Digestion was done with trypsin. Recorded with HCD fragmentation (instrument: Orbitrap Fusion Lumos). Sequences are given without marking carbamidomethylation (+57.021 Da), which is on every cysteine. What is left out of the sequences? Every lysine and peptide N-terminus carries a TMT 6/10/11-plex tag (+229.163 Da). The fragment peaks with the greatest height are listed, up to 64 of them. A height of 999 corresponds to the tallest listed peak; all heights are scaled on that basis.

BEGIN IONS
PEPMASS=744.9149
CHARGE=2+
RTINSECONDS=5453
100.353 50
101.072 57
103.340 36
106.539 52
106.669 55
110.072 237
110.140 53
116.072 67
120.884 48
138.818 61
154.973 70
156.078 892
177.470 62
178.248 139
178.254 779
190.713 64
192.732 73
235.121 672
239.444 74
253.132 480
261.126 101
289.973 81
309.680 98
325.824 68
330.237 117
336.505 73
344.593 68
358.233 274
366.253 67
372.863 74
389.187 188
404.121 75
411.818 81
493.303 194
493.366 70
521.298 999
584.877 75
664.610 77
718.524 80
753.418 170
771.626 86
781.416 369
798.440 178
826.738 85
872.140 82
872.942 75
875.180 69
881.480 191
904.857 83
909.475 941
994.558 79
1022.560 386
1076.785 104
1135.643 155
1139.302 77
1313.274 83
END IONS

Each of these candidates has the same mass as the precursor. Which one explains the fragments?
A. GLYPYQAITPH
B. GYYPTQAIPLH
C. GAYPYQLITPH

Candidate C: GAYPYQLITPH.

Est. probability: 0.99
Assigned peaks: 156.08 -> y1, 253.13 -> y2, 358.23 -> b2, 521.30 -> b3, 781.42 -> b5, 909.48 -> b6, 1022.56 -> b7, 1135.64 -> b8, 235.12 -> y2-18, 330.24 -> a2, 493.30 -> a3, 753.42 -> a5, 881.48 -> a6, 261.13 -> internal YP, 389.19 -> internal PYQ, 101.07 -> immonium Q, 110.07 -> immonium H